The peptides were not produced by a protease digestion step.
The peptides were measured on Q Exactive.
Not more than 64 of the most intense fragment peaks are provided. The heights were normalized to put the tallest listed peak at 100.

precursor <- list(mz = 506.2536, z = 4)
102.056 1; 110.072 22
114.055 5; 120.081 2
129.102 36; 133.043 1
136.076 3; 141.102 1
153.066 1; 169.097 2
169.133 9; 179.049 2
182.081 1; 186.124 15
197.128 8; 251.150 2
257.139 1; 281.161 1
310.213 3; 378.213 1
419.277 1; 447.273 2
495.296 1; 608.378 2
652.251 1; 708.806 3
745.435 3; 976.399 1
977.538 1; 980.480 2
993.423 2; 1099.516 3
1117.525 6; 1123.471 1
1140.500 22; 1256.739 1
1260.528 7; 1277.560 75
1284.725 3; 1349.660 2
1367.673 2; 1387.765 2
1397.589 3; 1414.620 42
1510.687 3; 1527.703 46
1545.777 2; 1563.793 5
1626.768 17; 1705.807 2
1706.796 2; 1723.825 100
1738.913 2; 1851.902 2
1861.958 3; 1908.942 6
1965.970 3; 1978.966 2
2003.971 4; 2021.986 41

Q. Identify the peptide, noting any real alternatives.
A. [+42.0106]-AGKPVLHHFNARGRMEC[+57.0215]
Confidence in the match: secure, 99%

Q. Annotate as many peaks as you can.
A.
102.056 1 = imm. E; 110.072 22 = imm. H
114.055 5 = b1; 120.081 2 = imm. F
129.102 36 = unassigned; 133.043 1 = imm. C(cam)
136.076 3 = unassigned; 141.102 1 = unassigned
153.066 1 = b2-18; 169.097 2 = unassigned
169.133 9 = internal PV-28; 179.049 2 = y1
182.081 1 = unassigned; 186.124 15 = internal GK
197.128 8 = internal PV; 251.150 2 = internal LH
257.139 1 = unassigned; 281.161 1 = b3-18
310.213 3 = internal PVL; 378.213 1 = b4-18
419.277 1 = unassigned; 447.273 2 = internal PVLH
495.296 1 = b5; 608.378 2 = b6
652.251 1 = y5; 708.806 3 = unassigned
745.435 3 = b7; 976.399 1 = y8-17
977.538 1 = unassigned; 980.480 2 = unassigned
993.423 2 = y8; 1099.516 3 = unassigned
1117.525 6 = unassigned; 1123.471 1 = y9-17
1140.500 22 = y9; 1256.739 1 = unassigned
1260.528 7 = y10-17; 1277.560 75 = y10
1284.725 3 = unassigned; 1349.660 2 = unassigned
1367.673 2 = unassigned; 1387.765 2 = unassigned
1397.589 3 = y11-17; 1414.620 42 = y11
1510.687 3 = y12-17; 1527.703 46 = y12
1545.777 2 = unassigned; 1563.793 5 = unassigned
1626.768 17 = y13; 1705.807 2 = y14-18
1706.796 2 = y14-17; 1723.825 100 = y14
1738.913 2 = unassigned; 1851.902 2 = y15
1861.958 3 = unassigned; 1908.942 6 = y16
1965.970 3 = unassigned; 1978.966 2 = unassigned
2003.971 4 = unassigned; 2021.986 41 = parent

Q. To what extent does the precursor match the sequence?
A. The m/z calculates to 506.2532, so the error is +0.8 ppm.

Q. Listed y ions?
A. y1, y5, y8, y9, y10, y11, y12, y13, y14, y15 and y16.

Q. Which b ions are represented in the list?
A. b1, b5, b6 and b7.

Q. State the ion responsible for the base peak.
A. Identity of m/z 1723.825: y14 - the last 14 residues (PVLHHFNARGRMEC), charge 1+.